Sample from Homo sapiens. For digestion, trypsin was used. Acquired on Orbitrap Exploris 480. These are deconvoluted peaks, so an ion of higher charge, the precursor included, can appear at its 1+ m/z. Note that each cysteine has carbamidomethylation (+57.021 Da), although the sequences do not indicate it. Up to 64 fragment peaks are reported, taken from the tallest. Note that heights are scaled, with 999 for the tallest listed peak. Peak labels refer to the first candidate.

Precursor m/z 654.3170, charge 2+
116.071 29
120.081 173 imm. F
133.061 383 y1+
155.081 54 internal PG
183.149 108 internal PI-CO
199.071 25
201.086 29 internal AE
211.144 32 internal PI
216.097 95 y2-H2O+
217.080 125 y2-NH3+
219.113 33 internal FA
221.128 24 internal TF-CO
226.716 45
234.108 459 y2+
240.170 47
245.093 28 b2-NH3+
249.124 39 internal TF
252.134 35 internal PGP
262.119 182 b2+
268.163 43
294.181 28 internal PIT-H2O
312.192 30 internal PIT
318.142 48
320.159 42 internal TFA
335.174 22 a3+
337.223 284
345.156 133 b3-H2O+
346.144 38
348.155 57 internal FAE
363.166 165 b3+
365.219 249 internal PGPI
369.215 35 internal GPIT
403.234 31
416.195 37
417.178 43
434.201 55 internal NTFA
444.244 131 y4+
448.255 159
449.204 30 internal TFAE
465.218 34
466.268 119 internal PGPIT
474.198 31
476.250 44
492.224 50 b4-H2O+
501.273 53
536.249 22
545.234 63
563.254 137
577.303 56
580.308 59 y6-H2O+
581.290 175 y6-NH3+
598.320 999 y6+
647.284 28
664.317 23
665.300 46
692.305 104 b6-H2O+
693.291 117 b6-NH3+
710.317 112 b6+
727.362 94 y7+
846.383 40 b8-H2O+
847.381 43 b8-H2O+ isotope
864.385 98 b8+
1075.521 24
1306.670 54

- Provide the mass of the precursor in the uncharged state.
  1306.619 Da, which is the difference m/z − 1.00728 multiplied by 2.

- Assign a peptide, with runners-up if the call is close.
  FNTFAEPGPITN - very high, 99%

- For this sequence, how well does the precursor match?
  The m/z calculates to 654.3170, so the error is +0.1 ppm.